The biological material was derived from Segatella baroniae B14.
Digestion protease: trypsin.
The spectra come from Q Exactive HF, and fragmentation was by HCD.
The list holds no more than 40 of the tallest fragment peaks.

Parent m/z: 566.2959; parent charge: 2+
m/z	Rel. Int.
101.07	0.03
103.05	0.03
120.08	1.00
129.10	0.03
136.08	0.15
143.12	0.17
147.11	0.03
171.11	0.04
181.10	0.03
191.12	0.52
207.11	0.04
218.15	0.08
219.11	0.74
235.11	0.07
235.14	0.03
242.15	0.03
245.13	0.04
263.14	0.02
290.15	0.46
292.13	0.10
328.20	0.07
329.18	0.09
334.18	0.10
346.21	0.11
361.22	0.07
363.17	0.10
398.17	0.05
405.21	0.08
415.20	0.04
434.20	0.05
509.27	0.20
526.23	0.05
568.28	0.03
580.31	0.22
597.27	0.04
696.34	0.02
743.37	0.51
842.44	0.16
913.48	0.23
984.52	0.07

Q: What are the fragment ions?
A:
- y1, 147.11
- y2, 218.15
- y3, 346.21
- y4, 509.27
- y5, 580.31
- y6, 743.37
- y7, 842.44
- y8, 913.48
- y9, 984.52
- b2, 219.11
- b3, 290.15
- y1-H2O, 129.10
- y3-H2O, 328.20
- y3-NH3, 329.18
- a2, 191.12
- int AV-CO, 143.12
- int AV, 171.11
- int YA-CO, 207.11
- int YA, 235.11
- int VY-CO, 235.14
- int AAV, 242.15
- int VY, 263.14
- int YQ, 292.13
- int AVY, 334.18
- int AYQ, 363.17
- int YAY, 398.17
- int AAVY, 405.21
- int AYQA, 434.20
- int YAYQ, 526.23
- immonium Q, 101.07
- immonium F, 120.08
- immonium Y, 136.08

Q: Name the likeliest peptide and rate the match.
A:
1. FAAVYAYQAK (0.99)

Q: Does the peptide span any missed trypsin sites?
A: No, none.

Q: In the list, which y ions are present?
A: y1, y2, y3, y4, y5, y6, y7, y8 and y9.